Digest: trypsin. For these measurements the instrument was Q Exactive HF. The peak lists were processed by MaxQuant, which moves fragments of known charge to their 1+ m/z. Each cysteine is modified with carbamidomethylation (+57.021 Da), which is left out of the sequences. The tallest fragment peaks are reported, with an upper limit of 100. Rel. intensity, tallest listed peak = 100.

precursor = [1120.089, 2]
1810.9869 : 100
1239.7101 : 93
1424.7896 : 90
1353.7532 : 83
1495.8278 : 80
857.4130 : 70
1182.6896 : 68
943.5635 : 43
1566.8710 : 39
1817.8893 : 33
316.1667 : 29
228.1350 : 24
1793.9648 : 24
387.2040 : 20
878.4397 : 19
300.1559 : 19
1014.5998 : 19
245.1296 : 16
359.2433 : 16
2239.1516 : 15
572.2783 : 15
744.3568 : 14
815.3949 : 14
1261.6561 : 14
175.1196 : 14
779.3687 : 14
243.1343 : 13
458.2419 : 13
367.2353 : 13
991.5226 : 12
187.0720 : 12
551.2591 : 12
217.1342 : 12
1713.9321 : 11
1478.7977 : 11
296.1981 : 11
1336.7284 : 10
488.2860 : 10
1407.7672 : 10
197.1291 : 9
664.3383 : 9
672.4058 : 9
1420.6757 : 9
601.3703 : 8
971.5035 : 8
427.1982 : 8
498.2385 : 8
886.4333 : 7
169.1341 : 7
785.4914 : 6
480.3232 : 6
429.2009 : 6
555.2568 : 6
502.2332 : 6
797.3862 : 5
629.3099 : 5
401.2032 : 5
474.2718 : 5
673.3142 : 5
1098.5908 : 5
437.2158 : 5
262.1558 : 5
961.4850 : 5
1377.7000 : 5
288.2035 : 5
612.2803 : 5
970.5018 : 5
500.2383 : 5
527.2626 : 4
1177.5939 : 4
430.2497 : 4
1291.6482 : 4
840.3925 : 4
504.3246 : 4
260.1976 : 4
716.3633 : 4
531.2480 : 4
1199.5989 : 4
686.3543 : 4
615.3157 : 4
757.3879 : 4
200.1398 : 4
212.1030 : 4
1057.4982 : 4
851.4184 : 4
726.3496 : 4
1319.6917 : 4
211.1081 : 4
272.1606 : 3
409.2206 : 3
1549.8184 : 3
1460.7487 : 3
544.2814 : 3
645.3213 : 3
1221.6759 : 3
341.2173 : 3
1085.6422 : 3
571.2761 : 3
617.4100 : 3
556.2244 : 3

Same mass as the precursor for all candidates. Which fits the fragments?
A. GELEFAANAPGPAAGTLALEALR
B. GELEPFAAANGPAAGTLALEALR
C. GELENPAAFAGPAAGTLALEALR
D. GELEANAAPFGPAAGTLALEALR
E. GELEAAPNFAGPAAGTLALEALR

(B)

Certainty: 0.99
Fragment ions:
175.1196 y_1
187.0720 b_2
217.1342 int. PF-CO
243.1343 int. EL
245.1296 int. PF
272.1606 a_3
288.2035 y_2
300.1559 b_3
316.1667 int. PFA
359.2433 y_3
387.2040 int. PFAA
401.2032 a_4
429.2009 b_4
458.2419 int. PFAAA
488.2860 y_4
601.3703 y_5
672.4058 y_6
673.3142 b_6
716.3633 a_7
726.3496 b_7-H2O
744.3568 b_7
785.4914 y_7
797.3862 b_8-H2O
815.3949 b_8
886.4333 b_9
943.5635 y_9
1014.5998 y_10
1057.4982 b_11
1085.6422 y_11
1182.6896 y_12
1239.7101 y_13
1336.7284 y_14-NH3
1353.7532 y_14
1407.7672 y_15-NH3
1424.7896 y_15
1478.7977 y_16-NH3
1495.8278 y_16
1566.8710 y_17
1713.9321 y_18
1793.9648 y_19-NH3
1810.9869 y_19